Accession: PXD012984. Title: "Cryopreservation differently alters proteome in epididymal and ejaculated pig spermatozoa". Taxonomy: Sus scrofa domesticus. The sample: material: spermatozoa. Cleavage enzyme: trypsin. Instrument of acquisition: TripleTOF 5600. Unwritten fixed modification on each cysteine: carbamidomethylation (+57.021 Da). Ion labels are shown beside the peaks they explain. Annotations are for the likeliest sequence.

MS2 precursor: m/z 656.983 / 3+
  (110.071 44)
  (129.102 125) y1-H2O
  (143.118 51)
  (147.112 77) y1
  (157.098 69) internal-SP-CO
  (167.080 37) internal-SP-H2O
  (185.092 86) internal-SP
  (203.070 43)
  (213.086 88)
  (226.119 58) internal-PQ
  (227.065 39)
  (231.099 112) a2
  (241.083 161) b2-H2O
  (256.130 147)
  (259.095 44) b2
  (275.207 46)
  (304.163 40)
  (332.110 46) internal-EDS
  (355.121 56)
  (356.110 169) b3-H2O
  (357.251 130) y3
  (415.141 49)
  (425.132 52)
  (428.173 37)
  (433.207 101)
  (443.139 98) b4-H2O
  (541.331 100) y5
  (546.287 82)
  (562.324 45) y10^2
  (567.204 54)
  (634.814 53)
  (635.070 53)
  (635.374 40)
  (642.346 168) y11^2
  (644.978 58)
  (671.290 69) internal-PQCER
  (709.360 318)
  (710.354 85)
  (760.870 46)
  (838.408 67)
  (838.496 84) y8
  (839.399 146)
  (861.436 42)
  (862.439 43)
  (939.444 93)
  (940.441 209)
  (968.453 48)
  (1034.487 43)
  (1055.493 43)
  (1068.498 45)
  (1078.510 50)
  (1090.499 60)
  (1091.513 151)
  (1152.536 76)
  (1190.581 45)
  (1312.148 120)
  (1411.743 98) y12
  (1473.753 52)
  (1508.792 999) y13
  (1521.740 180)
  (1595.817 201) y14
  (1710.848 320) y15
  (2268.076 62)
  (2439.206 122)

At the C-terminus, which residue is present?
Lysine (K).

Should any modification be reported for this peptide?
None.

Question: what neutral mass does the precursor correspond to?
1967.927 Da. Working: subtract the proton mass 1.00728 from the m/z, then multiply by 3.

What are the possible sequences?
1) EEDSPQCERPVTPSPIK	0.99

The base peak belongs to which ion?
The signal at m/z 1508.792 corresponds to y13, namely the last 13 residues (PQCERPVTPSPIK), charge 1+.